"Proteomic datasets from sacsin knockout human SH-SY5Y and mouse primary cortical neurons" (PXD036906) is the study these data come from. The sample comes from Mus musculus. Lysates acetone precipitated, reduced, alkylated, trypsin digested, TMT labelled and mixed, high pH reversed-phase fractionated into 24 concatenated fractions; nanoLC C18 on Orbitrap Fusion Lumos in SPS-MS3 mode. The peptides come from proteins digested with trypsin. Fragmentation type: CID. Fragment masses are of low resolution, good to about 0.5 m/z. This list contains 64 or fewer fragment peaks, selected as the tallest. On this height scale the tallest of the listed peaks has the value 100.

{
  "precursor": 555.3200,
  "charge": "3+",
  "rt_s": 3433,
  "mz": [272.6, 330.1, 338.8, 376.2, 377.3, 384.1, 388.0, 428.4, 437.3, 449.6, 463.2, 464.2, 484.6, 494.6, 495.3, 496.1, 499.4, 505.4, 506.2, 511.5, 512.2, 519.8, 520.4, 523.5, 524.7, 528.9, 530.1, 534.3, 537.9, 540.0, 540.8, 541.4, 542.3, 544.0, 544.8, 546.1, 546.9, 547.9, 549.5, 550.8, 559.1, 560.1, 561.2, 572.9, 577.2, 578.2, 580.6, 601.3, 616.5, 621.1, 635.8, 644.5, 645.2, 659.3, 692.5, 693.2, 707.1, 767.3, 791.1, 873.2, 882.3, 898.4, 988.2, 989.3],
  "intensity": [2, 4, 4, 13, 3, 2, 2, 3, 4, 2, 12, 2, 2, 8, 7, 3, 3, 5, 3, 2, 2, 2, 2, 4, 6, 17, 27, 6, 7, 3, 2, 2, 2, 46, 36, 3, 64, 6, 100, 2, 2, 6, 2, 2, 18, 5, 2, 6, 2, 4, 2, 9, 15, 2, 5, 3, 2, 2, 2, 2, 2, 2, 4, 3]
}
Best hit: [TMT6plex]-VVLNSMDVNSK[TMT6plex] [firm, 99%]
PTMs: a TMT 6/10/11-plex tag on the N-terminus and a TMT 6/10/11-plex tag on K11
Calculated monoisotopic mass: 1662.9380 Da
Mass error: +0.1 ppm
Protein match: Tyrosine-protein phosphatase non-receptor type substrate 1 (Sirpa, P97797)
Protein positions: 216-226
Species: Mus musculus
Observed mass: 1662.938 Da
Residues whose order the peaks leave open: V1-L3, N4-V8
Interpreted peaks:
549.5 p-H2O+++
544.0 b8++
577.2 y3
645.2 b10++
376.2 y1
463.2 y2
578.2 y3 isotope
377.3 y1 isotope
541.4 b3
464.2 y2 isotope